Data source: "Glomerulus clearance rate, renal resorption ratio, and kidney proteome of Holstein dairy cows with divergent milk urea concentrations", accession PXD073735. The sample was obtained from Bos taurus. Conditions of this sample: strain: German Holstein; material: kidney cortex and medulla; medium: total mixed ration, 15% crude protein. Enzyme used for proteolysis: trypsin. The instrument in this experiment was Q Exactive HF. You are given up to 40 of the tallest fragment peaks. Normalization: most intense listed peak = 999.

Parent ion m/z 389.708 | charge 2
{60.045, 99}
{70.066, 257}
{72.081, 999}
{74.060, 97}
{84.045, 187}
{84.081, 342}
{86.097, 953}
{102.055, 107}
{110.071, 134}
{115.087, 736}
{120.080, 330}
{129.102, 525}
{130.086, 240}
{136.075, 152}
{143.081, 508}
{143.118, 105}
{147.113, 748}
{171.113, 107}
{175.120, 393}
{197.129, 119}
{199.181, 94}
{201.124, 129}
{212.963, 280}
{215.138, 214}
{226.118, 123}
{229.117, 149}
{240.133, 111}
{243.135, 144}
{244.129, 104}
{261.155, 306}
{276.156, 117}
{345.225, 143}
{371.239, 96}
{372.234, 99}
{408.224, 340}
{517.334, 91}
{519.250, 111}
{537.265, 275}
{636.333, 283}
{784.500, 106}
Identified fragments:
147.113  y1
261.155  y2
408.224  y3
537.265  y4
636.333  y5
143.081  b2
129.102  y1-H2O
130.086  y1-NH3
244.129  y2-NH3
115.087  a2
143.118  AV-CO internal
171.113  AV internal
201.124  VE-CO internal
229.117  VE internal
72.081  immonium V
84.045  immonium E-H2O
84.081  immonium K-NH3
102.055  immonium E
120.080  immonium F
Best match: AAVEFNK - confident
Mods: none
Matched intensity: 62%
Protein: peptidylprolyl isomerase (FKBP15, A0AAA9TG77)
Taxon: Bos taurus
Precursor neutral mass: 777.401 Da